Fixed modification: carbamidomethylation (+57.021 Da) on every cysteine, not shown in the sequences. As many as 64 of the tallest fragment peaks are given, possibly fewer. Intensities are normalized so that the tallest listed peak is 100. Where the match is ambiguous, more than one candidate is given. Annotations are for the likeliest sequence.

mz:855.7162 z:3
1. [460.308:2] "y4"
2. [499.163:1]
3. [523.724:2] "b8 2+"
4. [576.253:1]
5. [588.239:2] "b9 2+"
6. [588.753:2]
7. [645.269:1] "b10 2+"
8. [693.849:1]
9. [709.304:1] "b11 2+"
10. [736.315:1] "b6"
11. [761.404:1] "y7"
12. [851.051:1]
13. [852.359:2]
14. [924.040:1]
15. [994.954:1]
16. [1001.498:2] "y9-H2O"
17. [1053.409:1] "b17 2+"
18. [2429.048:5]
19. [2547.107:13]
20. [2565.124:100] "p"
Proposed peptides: {"HFEGQHFYENQEEEGEDVITK": "high"}
Chemical formula: C112H157N29O41; Order not shown by the fragments: H1-H6, F7-Y8, G15-D17, V18-K21

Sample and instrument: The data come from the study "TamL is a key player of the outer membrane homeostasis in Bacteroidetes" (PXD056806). The biological source of the sample is Flavobacterium johnsoniae. Sample details: medium: CYE medium. The digestion used trypsin. Mass spectrometer: timsTOF Pro.